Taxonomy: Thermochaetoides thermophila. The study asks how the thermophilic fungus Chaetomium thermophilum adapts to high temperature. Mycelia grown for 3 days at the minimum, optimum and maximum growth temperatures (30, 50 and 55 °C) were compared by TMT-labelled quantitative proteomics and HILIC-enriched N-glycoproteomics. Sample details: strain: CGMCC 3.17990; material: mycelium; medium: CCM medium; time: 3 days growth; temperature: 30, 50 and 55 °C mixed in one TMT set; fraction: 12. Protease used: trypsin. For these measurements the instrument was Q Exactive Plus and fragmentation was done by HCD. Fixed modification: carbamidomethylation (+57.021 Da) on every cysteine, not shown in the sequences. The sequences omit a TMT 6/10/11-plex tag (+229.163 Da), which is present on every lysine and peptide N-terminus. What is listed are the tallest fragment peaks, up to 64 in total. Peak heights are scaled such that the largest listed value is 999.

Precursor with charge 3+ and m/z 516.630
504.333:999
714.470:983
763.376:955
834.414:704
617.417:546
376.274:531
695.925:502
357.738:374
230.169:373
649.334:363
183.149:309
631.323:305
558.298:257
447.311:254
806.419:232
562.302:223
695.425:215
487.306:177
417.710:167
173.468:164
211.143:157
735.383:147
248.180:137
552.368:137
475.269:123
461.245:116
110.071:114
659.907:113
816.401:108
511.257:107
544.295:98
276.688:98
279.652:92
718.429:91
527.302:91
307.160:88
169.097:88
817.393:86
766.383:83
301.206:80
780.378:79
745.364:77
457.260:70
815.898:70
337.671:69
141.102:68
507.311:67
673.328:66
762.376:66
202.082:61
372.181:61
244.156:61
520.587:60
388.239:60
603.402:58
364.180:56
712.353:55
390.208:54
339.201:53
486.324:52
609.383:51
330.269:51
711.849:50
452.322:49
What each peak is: y1+ = 376.274; y2+ = 504.333; y3+ = 617.417; y4+ = 714.470; y4++ = 357.738; b1+ = 301.206; b2+ = 388.239; b3+ = 475.269; b4+ = 562.302; b5+ = 649.334; b6+ = 763.376; b7+ = 834.414; y2-H2O+ = 486.324; y2-NH3+ = 487.306; y2-NH3++ = 244.156; b3-H2O+ = 457.260; b4-H2O+ = 544.295; b5-H2O+ = 631.323; b6-H2O+ = 745.364; b7-H2O+ = 816.401; b7-NH3+ = 817.393; a6+ = 735.383; a7+ = 806.419; int(AP-CO) = 141.102; int(AP) = 169.097; int(PL-CO) = 183.149; int(SN) = 202.082; int(PL) = 211.143; int(PLQ) = 339.201; whole tag = 230.169
Interpretation: ASSSSNAPLQK
Assignment confidence: high
Elemental formula: C60[13C]8H116N16[15N]2O22 | Calculated monoisotopic mass: 1546.8721 Da | Intensity explained: 69% | Bonds covered: 10 of 10 | Organism: Chaetomium thermophilum | Neutral mass: 1546.868 Da | Termini: one end was not made by the enzyme | Residues whose order the peaks leave open: none